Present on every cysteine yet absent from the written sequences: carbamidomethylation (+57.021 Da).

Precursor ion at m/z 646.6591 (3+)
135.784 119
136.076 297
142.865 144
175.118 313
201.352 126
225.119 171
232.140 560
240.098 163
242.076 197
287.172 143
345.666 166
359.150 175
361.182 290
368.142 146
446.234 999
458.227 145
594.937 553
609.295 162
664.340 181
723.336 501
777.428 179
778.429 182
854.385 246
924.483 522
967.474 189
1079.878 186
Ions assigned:
446.234	y4
723.336	y6
175.118	y1
136.076	imm. Y
854.385	y7
242.076	b3-H2O
967.474	y8
359.150	b4
609.295	y5
458.227	b5
Likeliest peptide: DSGVVSLIEALMNYPSSR
Posterior probability: 90%
Could also be: -
Mods: none
Formula: C83H136N22O29S
Error: -0.5 ppm
Intensity explained: 46%
Bonds covered: 8 of 17
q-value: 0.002
From protein: G-protein coupled receptor-associated sorting protein 2 (Gprasp2, Q8BUY8)
Species: Mus musculus
Observed mass: 1936.955 Da
Order not fixed by the main ion series: D1-V4, S6-A10, P15-S17

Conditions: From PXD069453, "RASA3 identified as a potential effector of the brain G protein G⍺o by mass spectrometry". Origin (species): Mus musculus. Enzyme used for proteolysis: trypsin. Measured on Q Exactive Plus (HCD).